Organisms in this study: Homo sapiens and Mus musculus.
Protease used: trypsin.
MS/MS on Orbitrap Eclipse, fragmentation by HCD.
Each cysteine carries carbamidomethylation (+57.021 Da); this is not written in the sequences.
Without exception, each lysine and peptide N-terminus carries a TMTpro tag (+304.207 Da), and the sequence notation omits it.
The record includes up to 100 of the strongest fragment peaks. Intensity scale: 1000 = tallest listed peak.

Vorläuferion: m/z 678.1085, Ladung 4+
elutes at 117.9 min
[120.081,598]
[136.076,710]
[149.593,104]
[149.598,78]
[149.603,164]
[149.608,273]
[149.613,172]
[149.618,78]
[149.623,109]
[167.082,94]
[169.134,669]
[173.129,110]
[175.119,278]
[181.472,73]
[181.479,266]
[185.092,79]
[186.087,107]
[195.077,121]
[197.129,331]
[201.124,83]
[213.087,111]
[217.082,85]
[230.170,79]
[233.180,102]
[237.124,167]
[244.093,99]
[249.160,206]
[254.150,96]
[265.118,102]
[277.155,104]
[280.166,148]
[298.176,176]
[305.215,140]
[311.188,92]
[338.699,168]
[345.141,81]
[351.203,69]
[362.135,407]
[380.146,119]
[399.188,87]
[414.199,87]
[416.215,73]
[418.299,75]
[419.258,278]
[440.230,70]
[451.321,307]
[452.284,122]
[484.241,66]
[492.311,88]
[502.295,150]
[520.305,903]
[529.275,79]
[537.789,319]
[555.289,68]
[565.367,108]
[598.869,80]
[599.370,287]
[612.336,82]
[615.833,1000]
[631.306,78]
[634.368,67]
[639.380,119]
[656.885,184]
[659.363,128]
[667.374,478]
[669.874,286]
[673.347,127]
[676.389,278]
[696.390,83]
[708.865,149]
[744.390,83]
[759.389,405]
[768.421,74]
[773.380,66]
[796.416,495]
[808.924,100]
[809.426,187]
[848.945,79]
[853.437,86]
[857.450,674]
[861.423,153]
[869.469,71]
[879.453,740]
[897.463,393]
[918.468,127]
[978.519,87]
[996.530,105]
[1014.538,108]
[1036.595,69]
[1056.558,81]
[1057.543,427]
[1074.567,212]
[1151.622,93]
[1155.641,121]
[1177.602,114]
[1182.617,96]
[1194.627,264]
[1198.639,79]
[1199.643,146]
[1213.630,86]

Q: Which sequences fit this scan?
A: NTFETVPVTADGVPVSDRPFTR
Confidence: 99%
Alternative assignments: none close

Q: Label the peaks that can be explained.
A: y1 at 175.119; y5 at 676.389; y5++ at 338.699; y9 at 1074.567; y9++ at 537.789; y11++ at 615.833; y12++ at 673.347; y13++ at 708.865; y14++ at 759.389; y15++ at 808.924; y16++ at 857.450; b1 at 419.258; b2 at 520.305; b3 at 667.374; b4 at 796.416; b5 at 897.463; b6 at 996.530; y5-NH3 at 659.363; y7-NH3 at 861.423; y9-H2O at 1056.558; y9-NH3 at 1057.543; y9-NH3++ at 529.275; y11-NH3 at 1213.630; y16-NH3++ at 848.945; b2-H2O at 502.295; b5-H2O at 879.453; b6-H2O at 978.519; a2 at 492.311; a3 at 639.380; a4 at 768.421; a5 at 869.469; internal-VP-CO at 169.134; internal-TV-CO at 173.129; internal-VP at 197.129; internal-TV at 201.124; internal-ADG at 244.093; internal-GVP at 254.150; internal-TVP-H2O at 280.166; internal-TVP at 298.176; internal-TADG at 345.141; internal-PVSD at 399.188; internal-PVTAD at 484.241; internal-PVSDR at 555.289; immonium F at 120.081; whole tag at 305.215; y15++ 13C at 809.426